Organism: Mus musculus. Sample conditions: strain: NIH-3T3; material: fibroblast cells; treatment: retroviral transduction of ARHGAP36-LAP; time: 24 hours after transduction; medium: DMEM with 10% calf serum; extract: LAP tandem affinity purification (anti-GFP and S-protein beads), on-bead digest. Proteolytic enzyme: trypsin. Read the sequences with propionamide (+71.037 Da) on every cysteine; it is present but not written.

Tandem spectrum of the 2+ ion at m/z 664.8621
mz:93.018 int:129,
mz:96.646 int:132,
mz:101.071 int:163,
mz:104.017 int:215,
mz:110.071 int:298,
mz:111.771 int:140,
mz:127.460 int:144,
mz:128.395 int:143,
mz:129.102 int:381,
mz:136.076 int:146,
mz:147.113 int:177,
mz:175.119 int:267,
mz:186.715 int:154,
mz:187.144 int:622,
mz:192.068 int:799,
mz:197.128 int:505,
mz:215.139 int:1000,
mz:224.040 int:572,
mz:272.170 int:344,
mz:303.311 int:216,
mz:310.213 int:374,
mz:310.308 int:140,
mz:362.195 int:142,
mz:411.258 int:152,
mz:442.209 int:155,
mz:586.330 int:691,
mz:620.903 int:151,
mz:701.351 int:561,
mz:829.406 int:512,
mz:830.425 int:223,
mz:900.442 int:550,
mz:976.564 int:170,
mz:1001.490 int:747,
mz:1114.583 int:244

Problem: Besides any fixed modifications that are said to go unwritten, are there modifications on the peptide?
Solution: No modification to report.

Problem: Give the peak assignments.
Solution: 175.119 -> y1 +R | 272.170 -> y2 +P | 586.330 -> y6 | 701.351 -> y7 +D | 829.406 -> y8 +Q | 900.442 -> y9 +A | 1001.490 -> y10 +T | 1114.583 -> y11 +L | 215.139 -> b2 +LT | 442.209 -> y9-NH3++ | 197.128 -> b2-H2O | 310.213 -> b3-H2O | 411.258 -> b4-H2O | 187.144 -> a2 | 101.071 -> imm Q

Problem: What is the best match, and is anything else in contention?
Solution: LTLTAQDGGSLPR 99%

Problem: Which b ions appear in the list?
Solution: b2.

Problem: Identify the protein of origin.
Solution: Protocadherin beta 16 (Pcdhb16, Q91Y03), residues 211 to 223.